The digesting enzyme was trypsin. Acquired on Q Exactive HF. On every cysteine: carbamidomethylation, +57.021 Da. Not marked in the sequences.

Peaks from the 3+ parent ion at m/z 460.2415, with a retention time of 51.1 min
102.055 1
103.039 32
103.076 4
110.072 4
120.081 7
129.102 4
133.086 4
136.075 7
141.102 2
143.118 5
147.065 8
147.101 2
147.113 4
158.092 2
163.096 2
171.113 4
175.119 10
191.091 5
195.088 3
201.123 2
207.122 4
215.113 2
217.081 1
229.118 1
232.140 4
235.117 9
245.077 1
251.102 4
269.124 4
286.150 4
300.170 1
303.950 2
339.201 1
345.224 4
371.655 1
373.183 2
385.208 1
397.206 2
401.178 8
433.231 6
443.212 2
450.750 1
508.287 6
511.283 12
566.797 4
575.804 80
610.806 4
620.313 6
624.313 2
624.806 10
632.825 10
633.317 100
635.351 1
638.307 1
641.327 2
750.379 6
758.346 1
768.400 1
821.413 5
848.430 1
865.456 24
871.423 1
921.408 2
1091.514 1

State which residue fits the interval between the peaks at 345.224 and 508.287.
Subtraction gives 163.063, which matches the residue mass of tyrosine (Y) (163.063).

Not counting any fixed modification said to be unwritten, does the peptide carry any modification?
Yes. Modification entry: deamidation on N2.

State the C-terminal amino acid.
Arginine, R.

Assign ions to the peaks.
102.055 imm(E), 136.075 imm(Y), 143.118 int(LG-CO), 158.092 y1-NH3, 171.113 int(LG), 175.119 y1, 201.123 a2, 215.113 y2-NH3, 217.081 int(N(+0.98)E-CO), 229.118 b2, 232.140 y2, 245.077 int(N(+0.98)E), 286.150 int(ER), 345.224 y3, 401.178 int(N(+0.98)ER), 433.231 y7(2+), 508.287 y4, 511.283 y8(2+), 566.797 y9-H2O(2+), 575.804 y9(2+), 624.313 y10-H2O(2+), 624.806 y10-NH3(2+), 633.317 y10(2+), 768.400 y6, 848.430 y7-NH3, 865.456 y7, 871.423 b7

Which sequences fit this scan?
IN(+0.98)ERPPYYLGR
Est. probability: 0.99

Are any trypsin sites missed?
Count: 0.

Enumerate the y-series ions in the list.
y1, y2, y3, y4, y6, y7, y8, y9 and y10.

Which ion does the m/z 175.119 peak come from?
You are looking at y1 at m/z 175.119, which corresponds to the last residue (R), charge 1+.

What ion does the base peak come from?
At m/z 633.317: y10(2+), corresponding to the last 10 residues (NERPPYYLGR), charge 2+.